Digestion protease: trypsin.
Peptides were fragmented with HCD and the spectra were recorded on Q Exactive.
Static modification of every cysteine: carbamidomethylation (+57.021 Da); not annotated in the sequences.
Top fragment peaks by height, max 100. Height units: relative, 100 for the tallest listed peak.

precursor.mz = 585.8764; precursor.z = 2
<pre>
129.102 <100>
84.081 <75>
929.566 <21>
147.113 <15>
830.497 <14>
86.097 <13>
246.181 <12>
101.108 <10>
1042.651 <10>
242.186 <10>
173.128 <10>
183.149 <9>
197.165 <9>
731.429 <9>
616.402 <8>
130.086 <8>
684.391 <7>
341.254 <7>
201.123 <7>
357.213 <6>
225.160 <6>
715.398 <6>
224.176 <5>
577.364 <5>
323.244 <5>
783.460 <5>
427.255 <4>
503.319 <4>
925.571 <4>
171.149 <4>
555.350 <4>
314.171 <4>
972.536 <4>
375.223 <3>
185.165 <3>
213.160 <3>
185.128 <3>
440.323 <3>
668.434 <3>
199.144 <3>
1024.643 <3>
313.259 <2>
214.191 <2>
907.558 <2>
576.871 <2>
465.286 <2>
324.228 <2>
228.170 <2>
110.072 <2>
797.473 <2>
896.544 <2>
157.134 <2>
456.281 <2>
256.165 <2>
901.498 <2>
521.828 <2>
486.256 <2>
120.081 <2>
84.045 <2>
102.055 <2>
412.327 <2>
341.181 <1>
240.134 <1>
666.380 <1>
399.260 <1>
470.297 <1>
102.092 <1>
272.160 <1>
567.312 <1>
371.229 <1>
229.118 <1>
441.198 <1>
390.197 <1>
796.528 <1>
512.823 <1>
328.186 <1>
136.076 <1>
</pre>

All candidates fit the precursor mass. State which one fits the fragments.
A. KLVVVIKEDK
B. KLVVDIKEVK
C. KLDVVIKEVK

Choice B (KLVVDIKEVK). b and y ion matches: 12 for A, 20 for B and 18 for C.

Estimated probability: 0.99
Ion assignments:
| m/z | ion |
|---|---|
| 84.05 | Imm-E-H2O |
| 84.08 | Imm-K-NH3 |
| 86.10 | Imm-L/I |
| 101.11 | a1 |
| 102.06 | Imm-E |
| 129.10 | y1-H2O |
| 130.09 | y1-NH3 |
| 147.11 | y1 |
| 171.15 | internal VV-CO |
| 185.17 | internal LV-CO |
| 199.14 | internal VV |
| 213.16 | internal LV |
| 214.19 | a2 |
| 224.18 | b2-H2O |
| 225.16 | b2-NH3 |
| 228.17 | y2-H2O |
| 229.12 | internal DI |
| 242.19 | b2 |
| 246.18 | y2 |
| 313.26 | a3 |
| 314.17 | internal VVD |
| 323.24 | b3-H2O |
| 324.23 | b3-NH3 |
| 328.19 | internal VDI |
| 341.25 | b3 |
| 357.21 | y3-H2O |
| 371.23 | internal IKE |
| 375.22 | y3 |
| 412.33 | a4 |
| 427.26 | internal LVVD |
| 440.32 | b4 |
| 456.28 | y8-H2O^2 |
| 465.29 | y8^2 |
| 470.30 | internal IKEV |
| 486.26 | internal DIKE |
| 503.32 | y4 |
| 512.82 | b9^2 |
| 521.83 | y9^2 |
| 555.35 | b5 |
| 576.87 | prec-H2O^2 |
| 577.36 | prec-NH3^2 |
| 616.40 | y5 |
| 668.43 | b6 |
| 731.43 | y6 |
| 796.53 | b7 |
| 830.50 | y7 |
| 907.56 | b8-H2O |
| 925.57 | b8 |
| 929.57 | y8 |
| 1024.64 | b9 |
| 1042.65 | y9 |
Probably co-isolated: SIASVPDDLKK, 2+, precursor 586.83. Ions: b2 201.12, b3 272.16, y6 715.40, y8 901.50, y9 972.54